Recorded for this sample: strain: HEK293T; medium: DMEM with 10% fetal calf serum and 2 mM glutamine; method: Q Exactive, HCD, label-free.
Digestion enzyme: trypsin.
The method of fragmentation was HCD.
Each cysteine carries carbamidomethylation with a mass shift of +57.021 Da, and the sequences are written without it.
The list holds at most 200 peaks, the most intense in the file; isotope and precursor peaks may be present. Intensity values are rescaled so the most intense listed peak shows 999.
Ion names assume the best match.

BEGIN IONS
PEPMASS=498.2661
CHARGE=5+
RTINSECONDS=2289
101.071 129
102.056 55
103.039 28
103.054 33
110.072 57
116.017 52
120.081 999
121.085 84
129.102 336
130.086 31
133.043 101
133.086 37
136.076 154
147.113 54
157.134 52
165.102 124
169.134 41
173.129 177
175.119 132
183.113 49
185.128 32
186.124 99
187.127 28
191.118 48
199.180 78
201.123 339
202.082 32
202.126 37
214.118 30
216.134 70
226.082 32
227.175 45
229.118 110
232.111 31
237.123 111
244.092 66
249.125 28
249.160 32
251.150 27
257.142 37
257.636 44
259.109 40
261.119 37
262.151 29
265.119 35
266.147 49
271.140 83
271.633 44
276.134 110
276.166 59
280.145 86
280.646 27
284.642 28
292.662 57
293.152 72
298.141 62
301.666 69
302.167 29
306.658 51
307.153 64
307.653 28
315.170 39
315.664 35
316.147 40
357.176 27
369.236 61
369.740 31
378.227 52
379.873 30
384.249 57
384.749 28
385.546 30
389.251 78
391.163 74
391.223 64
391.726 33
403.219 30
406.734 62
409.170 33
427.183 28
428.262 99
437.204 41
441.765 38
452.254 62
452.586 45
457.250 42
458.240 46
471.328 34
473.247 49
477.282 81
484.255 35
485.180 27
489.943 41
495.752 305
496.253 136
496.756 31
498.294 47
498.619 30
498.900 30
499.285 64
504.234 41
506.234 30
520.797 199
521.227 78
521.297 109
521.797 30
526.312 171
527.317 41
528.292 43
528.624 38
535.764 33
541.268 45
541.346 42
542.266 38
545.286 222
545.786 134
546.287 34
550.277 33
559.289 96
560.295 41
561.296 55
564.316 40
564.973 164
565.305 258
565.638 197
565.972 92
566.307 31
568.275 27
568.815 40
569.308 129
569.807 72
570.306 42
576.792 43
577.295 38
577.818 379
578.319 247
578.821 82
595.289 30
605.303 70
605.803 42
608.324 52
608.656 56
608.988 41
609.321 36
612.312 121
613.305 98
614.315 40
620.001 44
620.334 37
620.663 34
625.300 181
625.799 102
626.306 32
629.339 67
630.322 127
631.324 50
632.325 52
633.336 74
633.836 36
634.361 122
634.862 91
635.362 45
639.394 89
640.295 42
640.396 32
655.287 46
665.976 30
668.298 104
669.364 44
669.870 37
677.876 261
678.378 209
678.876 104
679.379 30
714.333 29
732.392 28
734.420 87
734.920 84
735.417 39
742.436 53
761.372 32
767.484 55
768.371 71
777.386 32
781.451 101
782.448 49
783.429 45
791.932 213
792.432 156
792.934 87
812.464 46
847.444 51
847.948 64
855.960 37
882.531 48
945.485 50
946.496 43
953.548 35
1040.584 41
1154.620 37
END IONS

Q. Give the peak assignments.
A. 175.119 [y1] | 276.166 [y2] | 389.251 [y3] | 526.312 [y4] | 639.394 [y5] | 767.484 [y6] | 384.249 [y6++] | 441.765 [y7++] | 953.548 [y8] | 477.282 [y8++] | 1040.584 [y9] | 520.797 [y9++] | 1154.620 [y10] | 577.818 [y10++] | 385.546 [y10+++] | 634.361 [y11++] | 677.876 [y12++] | 452.254 [y12+++] | 734.420 [y13++] | 489.943 [y13+++] | 791.932 [y14++] | 528.292 [y14+++] | 855.960 [y15++] | 620.001 [y16+++] | 216.134 [b2] | 458.240 [b4] | 559.289 [b5] | 280.145 [b5++] | 630.322 [b6] | 315.664 [b6++] | 777.386 [b7] | 186.124 [y3-H2O++] | 568.815 [y10-H2O++] | 569.308 [y10-NH3++] | 669.364 [y12-NH3++] | 847.444 [y15-NH3++] | 541.268 [b5-H2O] | 271.140 [b5-H2O++] | 271.633 [b5-NH3++] | 612.312 [b6-H2O] | 306.658 [b6-H2O++] | 307.153 [b6-NH3++] | 173.129 [int LS-CO] | 183.113 [int LS-H2O] | 201.123 [int LS] | 202.082 [int NS] | 229.118 [int DL] | 244.092 [int QD] | 251.150 [int IH] | 276.134 [int FQ] | 357.176 [int QDL] | 391.163 [int FQD] | 101.071 [imm(Q)] | 110.072 [imm(H)] | 120.081 [imm(F)] | 121.085 [imm(F) isotope] | 202.126 [int LS isotope] | 280.646 [b5++ isotope] | 307.653 [b6-NH3++ isotope] | 384.749 [y6++ isotope] | 452.586 [y12+++ isotope] | 521.297 [y9++ isotope] | 521.797 [y9++ 2nd isotope] | 527.317 [y4 isotope] | 528.624 [y14+++ isotope] | 560.295 [b5 isotope] | 569.807 [y10-NH3++ isotope] | 570.306 [y10-NH3++ 2nd isotope] | 578.319 [y10++ isotope] | 578.821 [y10++ 2nd isotope] | 620.334 [y16+++ isotope] | 631.324 [b6 isotope] | 634.862 [y11++ isotope] | 635.362 [y11++ 2nd isotope] | 640.396 [y5 isotope] | 669.870 [y12-NH3++ isotope] | 678.378 [y12++ isotope] | 678.876 [y12++ 2nd isotope] | 679.379 [y12++ 3rd isotope] | 734.920 [y13++ isotope] | 735.417 [y13++ 2nd isotope] | 792.432 [y14++ isotope] | 792.934 [y14++ 2nd isotope] | 847.948 [y15-NH3++ isotope]

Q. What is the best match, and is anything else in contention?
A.
- SKQNTAFQDLSINSADKIHITR (confidence 99%)

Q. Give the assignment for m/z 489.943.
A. The ion at m/z 489.943 is y13+++, corresponding to the last 13 residues (LSINSADKIHITR), charge 3+.

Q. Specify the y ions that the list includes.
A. y1, y2, y3, y4, y5, y6, y7, y8, y9, y10, y11, y12, y13, y14, y15 and y16.